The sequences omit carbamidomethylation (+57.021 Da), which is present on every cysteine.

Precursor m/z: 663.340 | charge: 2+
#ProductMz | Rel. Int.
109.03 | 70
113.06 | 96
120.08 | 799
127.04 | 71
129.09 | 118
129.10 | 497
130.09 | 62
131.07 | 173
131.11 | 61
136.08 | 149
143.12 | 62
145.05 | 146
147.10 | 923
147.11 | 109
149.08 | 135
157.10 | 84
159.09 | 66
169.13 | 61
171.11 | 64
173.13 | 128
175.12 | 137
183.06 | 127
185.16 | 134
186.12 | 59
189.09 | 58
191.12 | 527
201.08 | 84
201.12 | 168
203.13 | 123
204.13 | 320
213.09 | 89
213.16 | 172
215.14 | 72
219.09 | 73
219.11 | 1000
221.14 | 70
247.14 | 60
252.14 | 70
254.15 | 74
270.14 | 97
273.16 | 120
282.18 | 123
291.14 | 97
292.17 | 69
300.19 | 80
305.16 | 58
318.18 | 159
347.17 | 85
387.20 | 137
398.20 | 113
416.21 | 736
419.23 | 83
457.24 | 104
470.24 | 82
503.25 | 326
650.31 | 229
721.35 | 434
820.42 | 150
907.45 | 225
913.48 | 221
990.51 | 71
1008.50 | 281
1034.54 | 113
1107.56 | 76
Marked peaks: 147.11 (y1+), 204.13 (y2+), 416.21 (y4+), 503.25 (y5+), 650.31 (y6+), 721.35 (y7+), 820.42 (y8+), 907.45 (y9+), 1008.50 (y10+), 1107.56 (y11+), 219.11 (b2+), 318.18 (b3+), 419.23 (b4+), 129.10 (y1-H2O+), 130.09 (y1-NH3+), 186.12 (y2-H2O+), 398.20 (y4-H2O+), 990.51 (y10-H2O+), 191.12 (a2+), 143.12 (internal AV-CO), 171.11 (internal AV), 173.13 (internal VT-CO), 189.09 (internal TS), 201.12 (internal VT), 213.09 (internal PD), 120.08 (immonium F)
Proposed sequence: FAVTSVAFSPDGK
Confidence: 99%
PTMs: none | Elemental formula: C61H92N14O19 | Matched intensity: 59% | Protein match: Nephrocystin 3-like N-terminal domain-containing protein (CHLRE_12g512750v5, A0A2K3D2H6) | Protein's organism: Chlamydomonas reinhardtii | Measured neutral mass: 1324.665 Da | Order not fixed by the main ion series: F1-A2, P10-D11

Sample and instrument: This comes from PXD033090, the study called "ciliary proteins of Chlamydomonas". This one is from Chlamydomonas reinhardtii. The sample: strain: 21gr (CC-1690, mt+); genotype: wild type; material: cilia. The proteins underwent trypsin digestion. The spectra come from Q Exactive HF, and fragmentation was by HCD.